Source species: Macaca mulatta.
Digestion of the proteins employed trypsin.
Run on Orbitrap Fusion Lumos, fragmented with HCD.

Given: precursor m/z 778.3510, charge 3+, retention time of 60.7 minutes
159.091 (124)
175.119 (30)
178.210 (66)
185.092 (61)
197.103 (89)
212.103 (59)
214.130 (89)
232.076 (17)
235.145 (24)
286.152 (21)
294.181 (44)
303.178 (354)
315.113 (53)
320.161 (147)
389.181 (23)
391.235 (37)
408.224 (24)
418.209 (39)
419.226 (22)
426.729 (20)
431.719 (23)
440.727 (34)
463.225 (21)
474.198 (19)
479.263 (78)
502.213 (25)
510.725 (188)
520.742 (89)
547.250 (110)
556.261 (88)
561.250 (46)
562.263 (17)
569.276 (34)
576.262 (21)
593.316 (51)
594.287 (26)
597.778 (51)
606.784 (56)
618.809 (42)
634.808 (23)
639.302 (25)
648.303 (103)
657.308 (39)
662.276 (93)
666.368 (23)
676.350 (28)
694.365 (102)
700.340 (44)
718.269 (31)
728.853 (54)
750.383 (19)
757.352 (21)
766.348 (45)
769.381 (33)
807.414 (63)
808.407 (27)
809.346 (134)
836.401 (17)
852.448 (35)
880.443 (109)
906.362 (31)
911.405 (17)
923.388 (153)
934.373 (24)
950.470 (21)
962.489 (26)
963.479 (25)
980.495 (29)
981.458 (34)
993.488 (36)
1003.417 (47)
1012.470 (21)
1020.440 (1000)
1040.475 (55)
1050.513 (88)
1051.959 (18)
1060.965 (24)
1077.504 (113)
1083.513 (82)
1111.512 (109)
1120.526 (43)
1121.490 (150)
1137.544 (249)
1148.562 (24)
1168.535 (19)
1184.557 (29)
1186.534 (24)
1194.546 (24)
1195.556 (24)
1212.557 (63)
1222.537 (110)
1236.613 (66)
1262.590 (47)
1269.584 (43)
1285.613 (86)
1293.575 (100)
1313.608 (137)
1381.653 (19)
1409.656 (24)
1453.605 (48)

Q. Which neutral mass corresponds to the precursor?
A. From (m/z − 1.00728) × 3 we get 2332.031 Da.

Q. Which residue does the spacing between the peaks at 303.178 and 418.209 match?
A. The gap is 115.031, which matches aspartate (D), residue mass 115.027.

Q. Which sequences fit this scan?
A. GRPGPQTWC[+57.0215]ATTPNFDEDQR, 99%

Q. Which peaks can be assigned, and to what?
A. immonium W = 159.091; y1 = 175.119; b2-NH3 = 197.103; internal-PN = 212.103; b2 = 214.130; internal-C[+57.0215]A = 232.076; y2-NH3 = 286.152; y2 = 303.178; y3 = 418.209; b8-H2O^2 = 431.719; b8^2 = 440.727; internal-PNFD = 474.198; y8-NH3^2 = 502.213; y8^2 = 510.725; b9^2 = 520.742; y4 = 547.250; b10^2 = 556.261; y9^2 = 561.250; b6 = 593.316; b11-H2O^2 = 597.778; b11^2 = 606.784; b12-H2O^2 = 648.303; b12^2 = 657.308; y5 = 662.276; a7 = 666.368; b7-H2O = 676.350; b7 = 694.365; internal-PNFDED = 718.269; y6 = 809.346; a8 = 852.448; b8 = 880.443; y7-NH3 = 906.362; y7 = 923.388; y8-NH3 = 1003.417; y8 = 1020.440; b9 = 1040.475; y18-NH3^2 = 1051.959; a10 = 1083.513; b10 = 1111.512; y9 = 1121.490; b11-H2O = 1194.546; b11-H2O iso1 = 1195.556; b11 = 1212.557; y10 = 1222.537; a12 = 1285.613; y11 = 1293.575; b12 = 1313.608; y12 = 1453.605

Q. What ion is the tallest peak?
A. m/z 1020.440 is due to y8, that is, the last 8 residues (PNFDEDQR), charge 1+.

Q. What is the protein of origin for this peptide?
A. Coagulation factor XII (F12, F7FY72), residues 65 to 84 (not unique: other genes encoding it, 1).